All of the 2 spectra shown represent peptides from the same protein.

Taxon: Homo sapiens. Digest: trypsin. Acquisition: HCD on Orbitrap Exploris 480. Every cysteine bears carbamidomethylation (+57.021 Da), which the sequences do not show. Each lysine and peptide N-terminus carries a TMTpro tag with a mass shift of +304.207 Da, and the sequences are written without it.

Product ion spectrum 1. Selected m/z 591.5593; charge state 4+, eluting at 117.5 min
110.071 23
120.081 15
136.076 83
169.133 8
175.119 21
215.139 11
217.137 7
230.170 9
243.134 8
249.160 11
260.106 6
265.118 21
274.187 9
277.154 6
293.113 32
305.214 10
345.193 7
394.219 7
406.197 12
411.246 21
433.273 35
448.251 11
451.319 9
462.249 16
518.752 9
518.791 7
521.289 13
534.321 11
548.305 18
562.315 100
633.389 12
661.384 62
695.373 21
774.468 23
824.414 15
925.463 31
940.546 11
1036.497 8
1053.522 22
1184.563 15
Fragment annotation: {"562.315": "b2", "136.076": "Imm-Y", "661.384": "b3", "433.273": "b1", "293.113": "YE internal", "925.463": "y7", "774.468": "b4", "110.071": "Imm-H", "1053.522": "y8", "411.246": "y3", "175.119": "y1", "695.373": "y5", "265.118": "YE-CO internal", "548.305": "y4", "120.081": "Imm-F", "1184.563": "y9", "824.414": "y6", "633.389": "a3", "406.197": "IYE internal", "249.160": "IY-CO internal", "215.139": "EL-CO internal", "534.321": "a2", "305.214": "tag ion", "274.187": "y2", "518.752": "y8-NH3^2", "1036.497": "y8-NH3", "243.134": "EL internal", "394.219": "y3-NH3", "277.154": "IY internal", "260.106": "MQ internal"}
Sequences that fit:
  QEVIYELMQTEFHHVR	99%

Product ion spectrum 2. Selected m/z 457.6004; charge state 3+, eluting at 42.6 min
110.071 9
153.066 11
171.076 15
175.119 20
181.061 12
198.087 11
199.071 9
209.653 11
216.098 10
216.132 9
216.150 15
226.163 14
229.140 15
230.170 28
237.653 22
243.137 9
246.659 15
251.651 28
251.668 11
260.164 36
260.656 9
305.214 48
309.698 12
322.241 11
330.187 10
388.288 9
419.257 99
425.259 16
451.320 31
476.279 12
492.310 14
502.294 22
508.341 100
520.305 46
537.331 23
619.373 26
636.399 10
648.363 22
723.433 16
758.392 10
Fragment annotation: {"508.341": "y2", "419.257": "b1", "305.214": "tag ion", "520.305": "b2", "451.320": "y1", "619.373": "y3-NH3", "648.363": "b3", "502.294": "b2-H2O", "723.433": "y4", "226.163": "y1^2", "492.310": "a2", "198.087": "QS-H2O internal", "636.399": "y3", "216.098": "QS internal"}
Sequences that fit:
  NTQSQGK	99%

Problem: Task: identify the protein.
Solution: A-kinase anchor protein 13 (AKAP13, Q12802).